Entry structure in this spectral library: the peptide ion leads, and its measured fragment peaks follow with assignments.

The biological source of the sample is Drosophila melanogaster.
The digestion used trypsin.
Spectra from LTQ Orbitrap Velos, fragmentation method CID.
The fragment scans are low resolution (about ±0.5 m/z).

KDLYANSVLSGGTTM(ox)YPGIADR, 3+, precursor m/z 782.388
m/z 361.26, intensità 0.119 (y3+)
m/z 520.39, intensità 0.117 (b4+ or y9++)
m/z 531.36, intensità 0.096 (y5+)
m/z 553.46, intensità 0.109
m/z 590.47, intensità 0.090
m/z 612.46, intensità 0.138
m/z 628.40, intensità 0.688 (y6+)
m/z 629.40, intensità 0.234 (y6+ M+1)
m/z 654.11, intensità 0.133 (b13++)
m/z 662.48, intensità 0.134
m/z 669.20, intensità 0.101
m/z 671.57, intensità 0.143 (y13++)
m/z 684.28, intensità 0.101
m/z 686.21, intensità 0.097
m/z 695.64, intensità 0.249
m/z 704.55, intensità 0.118 (b14++)
m/z 718.69, intensità 0.111
m/z 722.20, intensità 0.106
m/z 725.25, intensità 0.114
m/z 728.13, intensità 0.153 (y14++)
m/z 729.06, intensità 0.154
m/z 730.08, intensità 0.117
m/z 734.06, intensità 0.168
m/z 736.46, intensità 0.106
m/z 737.39, intensità 0.095
m/z 738.50, intensità 0.098
m/z 740.38, intensità 0.099
m/z 741.65, intensità 0.254
m/z 745.40, intensità 0.102
m/z 747.15, intensità 1.000
m/z 747.92, intensità 0.450
m/z 749.36, intensità 0.247
m/z 750.24, intensità 0.093
m/z 751.28, intensità 0.231
m/z 752.33, intensità 0.162
m/z 754.75, intensità 0.191
m/z 755.67, intensità 0.131
m/z 756.49, intensità 0.091
m/z 791.51, intensità 0.328 (y7+)
m/z 792.51, intensità 0.127
m/z 821.37, intensità 0.120
m/z 822.25, intensità 0.247
m/z 842.25, intensità 0.105
m/z 850.72, intensità 0.256
m/z 859.71, intensità 0.205 (b16++)
m/z 891.51, intensità 0.155 (b8+)
m/z 892.48, intensità 0.100 (b8+ M+1)
m/z 905.31, intensità 0.106
m/z 908.13, intensità 0.114 (b17++)
m/z 936.66, intensità 0.099 (b18++)
m/z 938.48, intensità 0.172 (y8+)
m/z 939.37, intensità 0.097 (y8+ M+1)
m/z 967.57, intensità 0.131
m/z 977.15, intensità 0.092
m/z 978.28, intensità 0.113
m/z 984.80, intensità 0.116
m/z 992.57, intensità 0.497
m/z 993.59, intensità 0.461
m/z 994.54, intensità 0.128
m/z 1004.56, intensità 0.181 (b9+)
m/z 1005.53, intensità 0.144 (b9+ M+1)
m/z 1039.46, intensità 0.094 (y9+)
m/z 1060.74, intensità 0.130
m/z 1091.56, intensità 0.100 (b10+)
Certainty: 99%